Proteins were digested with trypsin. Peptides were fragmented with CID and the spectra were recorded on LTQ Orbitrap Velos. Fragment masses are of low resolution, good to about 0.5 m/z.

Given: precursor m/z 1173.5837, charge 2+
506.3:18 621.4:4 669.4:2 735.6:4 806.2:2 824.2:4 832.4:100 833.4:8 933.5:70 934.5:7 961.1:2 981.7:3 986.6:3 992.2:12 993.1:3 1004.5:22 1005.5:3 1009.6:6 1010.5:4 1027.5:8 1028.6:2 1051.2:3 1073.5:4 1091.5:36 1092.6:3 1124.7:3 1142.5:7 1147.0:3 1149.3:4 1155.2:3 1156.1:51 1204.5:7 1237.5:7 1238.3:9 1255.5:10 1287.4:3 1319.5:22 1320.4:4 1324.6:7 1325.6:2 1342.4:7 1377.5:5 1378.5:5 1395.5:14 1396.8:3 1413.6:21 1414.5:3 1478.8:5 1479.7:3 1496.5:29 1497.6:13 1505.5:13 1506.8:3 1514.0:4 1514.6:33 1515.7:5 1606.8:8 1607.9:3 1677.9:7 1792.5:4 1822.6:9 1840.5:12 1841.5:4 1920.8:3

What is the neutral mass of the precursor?
2345.153 Da. Working: subtract the proton mass 1.00728 from the m/z, then multiply by 2.

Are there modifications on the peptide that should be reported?
No, none to report.

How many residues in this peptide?
A total of 21 residues.

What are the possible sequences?
QVVVQDATWDLSATPNDPYVK - 0.99

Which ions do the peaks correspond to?
832.4 y7, 933.5 y8, 1091.5 y10, 1514.6 b14, 1496.5 b14-H2O, 1004.5 y9, 1319.5 y12, 1413.6 b13, 506.3 y4, 1395.5 b13-H2O, 1497.6 b14-H2O isotope, 1505.5 y13, 1840.5 b17, 1255.5 b11, 1822.6 b17-H2O, 833.4 y7 isotope, 1606.8 y14, 1027.5 b9, 1342.4 b12, 1677.9 y15, 1204.5 y11, 1237.5 b11-H2O, 934.5 y8 isotope, 1142.5 b10, 1324.6 b12-H2O, 1009.6 b9-H2O, 1515.7 b14 isotope, 1841.5 b17 isotope, 1073.5 y10-H2O, 1320.4 y12 isotope, 824.2 b8-NH3, 621.4 y5, 1005.5 y9 isotope, 1092.6 y10 isotope, 1396.8 b13-NH3, 1607.9 y14 isotope, 1414.5 b13 isotope, 986.6 y9-H2O, 961.1 y17^2+, 669.4 b6, 1028.6 b9 isotope

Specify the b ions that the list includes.
b6, b9, b10, b11, b12, b13, b14 and b17.

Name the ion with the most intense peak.
That peak, m/z 832.4, is y7: the last 7 residues (PNDPYVK), charge 1+.

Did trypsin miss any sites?
Missed sites: 0.